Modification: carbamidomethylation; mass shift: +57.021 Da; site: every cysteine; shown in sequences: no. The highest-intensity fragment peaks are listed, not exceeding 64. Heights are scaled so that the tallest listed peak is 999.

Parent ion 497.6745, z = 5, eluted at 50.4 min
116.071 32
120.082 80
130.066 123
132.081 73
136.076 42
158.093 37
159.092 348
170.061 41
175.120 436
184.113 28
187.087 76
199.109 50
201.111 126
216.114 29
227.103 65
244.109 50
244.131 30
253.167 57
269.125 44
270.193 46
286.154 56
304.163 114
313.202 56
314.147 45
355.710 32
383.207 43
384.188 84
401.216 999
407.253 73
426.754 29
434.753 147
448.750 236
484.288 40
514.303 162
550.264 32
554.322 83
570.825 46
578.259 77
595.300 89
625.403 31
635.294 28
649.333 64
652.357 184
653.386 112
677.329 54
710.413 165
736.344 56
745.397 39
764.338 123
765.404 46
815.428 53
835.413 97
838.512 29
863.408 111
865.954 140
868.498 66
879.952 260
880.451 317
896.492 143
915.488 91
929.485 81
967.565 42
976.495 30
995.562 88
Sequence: LRHFVGWVWYEREVILPER
Conf.: 0.99
Mods: none; Theoretical neutral mass: 2483.3226 Da; Share of listed intensity explained: 74%; Protein: Beta-glucuronidase (GUSB, P08236); Residues: 92-110; Species: Homo sapiens; Residues whose order the peaks leave open: L1-R2, E11-R12
Marked peaks:
  401.22 y3
  175.12 y1
  159.09 imm(W)
  880.45 b13²⁺ isotope
  879.95 b13²⁺
  448.75 b7²⁺
  652.36 y10²⁺
  710.41 b6
  514.30 y4
  896.49 b7
  201.11 y3²⁺
  304.16 y2
  653.39 b5
  995.56 b8
  384.19 y3-NH3
  554.32 b4
  929.49 b14²⁺
  120.08 imm(F)
  578.26 int VWYE
  407.25 b3
  868.50 a7
  227.10 int PE
  253.17 b2-NH3
  286.15 y2-H2O
  815.43 b12²⁺
  199.11 int PE-CO
  244.11 int GW
  570.83 y9²⁺
  270.19 b2
  383.21 y3-H2O
  967.57 a8
  136.08 imm(Y)
  745.40 y11²⁺
  158.09 y1-NH3
  355.71 b6²⁺
  216.11 int GW-CO
  635.29 int WYER

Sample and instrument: This one is from Homo sapiens. Proteins were subjected to digestion with trypsin. Fragmentation mode: HCD.